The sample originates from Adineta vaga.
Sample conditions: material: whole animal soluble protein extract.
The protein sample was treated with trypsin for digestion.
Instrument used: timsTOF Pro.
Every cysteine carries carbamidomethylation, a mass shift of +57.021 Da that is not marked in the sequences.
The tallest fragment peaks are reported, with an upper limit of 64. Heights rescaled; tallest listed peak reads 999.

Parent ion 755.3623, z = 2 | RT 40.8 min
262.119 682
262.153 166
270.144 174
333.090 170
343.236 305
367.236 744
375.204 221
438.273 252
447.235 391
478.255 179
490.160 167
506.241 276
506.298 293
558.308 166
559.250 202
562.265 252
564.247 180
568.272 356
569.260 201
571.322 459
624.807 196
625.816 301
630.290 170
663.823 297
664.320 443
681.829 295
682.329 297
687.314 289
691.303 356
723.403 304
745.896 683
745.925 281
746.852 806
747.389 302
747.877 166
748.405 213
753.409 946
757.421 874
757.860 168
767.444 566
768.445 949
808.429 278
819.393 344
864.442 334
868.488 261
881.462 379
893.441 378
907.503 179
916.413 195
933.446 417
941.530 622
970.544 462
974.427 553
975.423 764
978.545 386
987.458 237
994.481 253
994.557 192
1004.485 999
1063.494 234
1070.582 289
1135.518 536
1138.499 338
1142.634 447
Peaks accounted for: y3 447.24; y4 562.27; y5 691.30; y6 819.39; y7 933.45; y8 1004.49; y9 1135.52; y9^2 568.27; y10^2 624.81; y11^2 681.83; b2 262.12; b3 375.20; b4 506.24; b9 1063.49; y7-17 916.41; y8-17 987.46; y9-18^2 559.25; prec-17^2 746.85; y11^2 iso1 682.33
Matches:
1. FNLMANKEDWNK (confident, 99%)
Chemical formula: C67H100N18O20S | Theoretical neutral mass: 1508.7082 Da | Error: +1.2 ppm | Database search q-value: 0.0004 | Neutral mass: 1508.710 Da | Stretches of unproven order: W10-K12